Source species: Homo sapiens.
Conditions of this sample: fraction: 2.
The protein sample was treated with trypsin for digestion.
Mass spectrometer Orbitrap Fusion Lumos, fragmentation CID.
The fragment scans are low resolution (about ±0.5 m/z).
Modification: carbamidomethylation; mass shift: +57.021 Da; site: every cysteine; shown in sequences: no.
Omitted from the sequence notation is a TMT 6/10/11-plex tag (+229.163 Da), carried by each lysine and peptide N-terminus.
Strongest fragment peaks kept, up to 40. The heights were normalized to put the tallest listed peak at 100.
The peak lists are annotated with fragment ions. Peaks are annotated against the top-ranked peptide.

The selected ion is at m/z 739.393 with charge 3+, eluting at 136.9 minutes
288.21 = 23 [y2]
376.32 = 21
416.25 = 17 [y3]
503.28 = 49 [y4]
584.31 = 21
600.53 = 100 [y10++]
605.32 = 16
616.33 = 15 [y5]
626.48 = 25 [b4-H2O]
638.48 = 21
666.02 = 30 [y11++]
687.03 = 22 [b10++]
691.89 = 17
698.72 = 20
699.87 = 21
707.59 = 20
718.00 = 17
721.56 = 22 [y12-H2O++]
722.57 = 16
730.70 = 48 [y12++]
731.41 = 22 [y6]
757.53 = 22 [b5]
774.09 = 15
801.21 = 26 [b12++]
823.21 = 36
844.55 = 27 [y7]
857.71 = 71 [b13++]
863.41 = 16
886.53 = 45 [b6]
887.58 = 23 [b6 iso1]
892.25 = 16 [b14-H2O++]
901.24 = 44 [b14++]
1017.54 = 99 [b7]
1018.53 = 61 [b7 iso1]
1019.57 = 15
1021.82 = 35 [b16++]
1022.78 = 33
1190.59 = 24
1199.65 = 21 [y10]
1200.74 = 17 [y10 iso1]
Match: LDVSIEMPEELDISQLR (secure)
Modified residues: only the fixed ones; Formula: C93[13C]4H163N22[15N]O33S; Monoisotopic mass: 2215.1609 Da; Share of listed intensity explained: 73%; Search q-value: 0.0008; From protein: Ubiquitin carboxyl-terminal hydrolase 5 (USP5, P45974); Residues: 587-603; Protein's organism: Homo sapiens; Precursor neutral mass: 2215.157 Da